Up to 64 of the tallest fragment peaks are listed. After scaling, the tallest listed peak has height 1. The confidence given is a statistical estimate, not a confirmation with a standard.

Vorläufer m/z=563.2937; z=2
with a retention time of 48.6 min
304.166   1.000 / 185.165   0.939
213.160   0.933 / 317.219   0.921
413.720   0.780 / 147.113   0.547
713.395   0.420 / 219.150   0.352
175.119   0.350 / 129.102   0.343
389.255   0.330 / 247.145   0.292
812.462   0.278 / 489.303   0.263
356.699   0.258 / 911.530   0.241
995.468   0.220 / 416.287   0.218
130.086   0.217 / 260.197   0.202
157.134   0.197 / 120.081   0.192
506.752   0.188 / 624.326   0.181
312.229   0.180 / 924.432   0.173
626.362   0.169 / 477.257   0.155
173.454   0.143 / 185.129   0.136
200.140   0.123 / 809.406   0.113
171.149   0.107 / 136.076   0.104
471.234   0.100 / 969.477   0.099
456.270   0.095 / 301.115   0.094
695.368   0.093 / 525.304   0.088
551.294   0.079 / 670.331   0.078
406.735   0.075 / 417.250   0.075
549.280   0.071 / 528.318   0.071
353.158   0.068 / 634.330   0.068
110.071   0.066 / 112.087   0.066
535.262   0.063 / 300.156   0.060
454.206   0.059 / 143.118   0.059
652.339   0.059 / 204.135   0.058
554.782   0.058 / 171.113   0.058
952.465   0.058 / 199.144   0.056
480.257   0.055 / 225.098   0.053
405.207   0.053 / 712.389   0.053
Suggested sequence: IADNAFYRR (almost certain, 99%)
Mods: none; Chemical formula: C50H76N16O14; Theoretical neutral mass: 1124.5727 Da; Mass error: +0.1 ppm; Cleavages seen: 5 of 8; Source protein: Leucine-rich repeat domain-containing protein (HMPREF0397_0753, D5RC18); Location: 52-60; Taxon: Fusobacterium nucleatum; Stretches of unproven order: A5-R8
Fragment annotation: [(413.720, "y6 2+"), (175.119, "y1"), (356.699, "y5 2+"), (995.468, "y8-NH3"), (157.134, "a2"), (120.081, "imm. F"), (506.752, "y8 2+"), (624.326, "y4-NH3"), (924.432, "y7-NH3"), (477.257, "y3-NH3"), (185.129, "b2"), (809.406, "y6-NH3"), (136.076, "imm. Y"), (471.234, "y7 2+"), (301.115, "ADN internal"), (695.368, "y5-NH3"), (112.087, "imm. R-NH3"), (300.156, "b3"), (554.782, "parent-NH3 2+"), (405.207, "y6-NH3 2+"), (712.389, "y5")]
Looks chimeric with: VLVVSHGATLK (2+, m/z 562.35): y1 147.113, b2 213.160, y2 260.197, b3 312.229, y5 489.303, y6 626.362, y7 713.395, y8 812.462, y9 911.530

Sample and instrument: The sample under study is from Fusobacterium nucleatum subsp. nucleatum ATCC 23726. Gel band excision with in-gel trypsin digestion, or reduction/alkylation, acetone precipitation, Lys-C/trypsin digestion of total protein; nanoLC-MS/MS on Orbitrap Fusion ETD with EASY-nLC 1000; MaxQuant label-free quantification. The enzyme used for digestion was trypsin. MS instrument: Orbitrap Fusion | fragmentation: HCD.